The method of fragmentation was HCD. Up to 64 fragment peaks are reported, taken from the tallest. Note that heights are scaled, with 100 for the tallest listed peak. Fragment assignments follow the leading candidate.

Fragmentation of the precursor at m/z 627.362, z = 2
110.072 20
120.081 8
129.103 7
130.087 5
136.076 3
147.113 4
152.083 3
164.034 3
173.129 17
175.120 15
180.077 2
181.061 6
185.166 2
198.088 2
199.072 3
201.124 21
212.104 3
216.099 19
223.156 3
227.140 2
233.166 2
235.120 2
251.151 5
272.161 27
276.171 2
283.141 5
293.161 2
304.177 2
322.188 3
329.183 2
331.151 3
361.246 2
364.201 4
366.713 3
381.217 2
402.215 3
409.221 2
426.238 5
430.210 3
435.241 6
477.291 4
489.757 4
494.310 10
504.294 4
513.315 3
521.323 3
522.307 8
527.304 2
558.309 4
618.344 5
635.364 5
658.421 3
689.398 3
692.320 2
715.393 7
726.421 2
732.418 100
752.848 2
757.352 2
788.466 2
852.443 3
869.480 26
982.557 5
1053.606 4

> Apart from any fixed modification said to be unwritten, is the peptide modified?
No, none to report.

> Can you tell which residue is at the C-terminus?
Arginine, symbol R.

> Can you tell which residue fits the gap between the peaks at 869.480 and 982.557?
Subtraction gives 113.077, which matches the residue mass of leucine or isoleucine (L/I) (113.084).

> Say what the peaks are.
y6 at 732.418, b3 at 272.161, y7 at 869.480, b2 at 201.124, imm(H) at 110.072, a2 at 173.129, y1 at 175.120, a5 at 494.310, imm(F) at 120.081, b5 at 522.307, b7-H2O at 715.393, y7 2+ at 435.241, internal LH at 251.151, y8 at 982.557, y5 at 635.364, internal PNA at 283.141, y9 at 1053.606, b5-H2O at 504.294, internal PNAFK at 558.309, internal ALH at 322.188, internal PNAF at 430.210, internal LH-CO at 223.156, y7-NH3 at 852.443, y4 at 521.323, y6 2+ at 366.713, internal PN at 212.104, y9 2+ at 527.304, internal FK at 276.171, internal HP at 235.120

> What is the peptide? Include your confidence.
SLALHPNAFKR
Match confidence: 0.99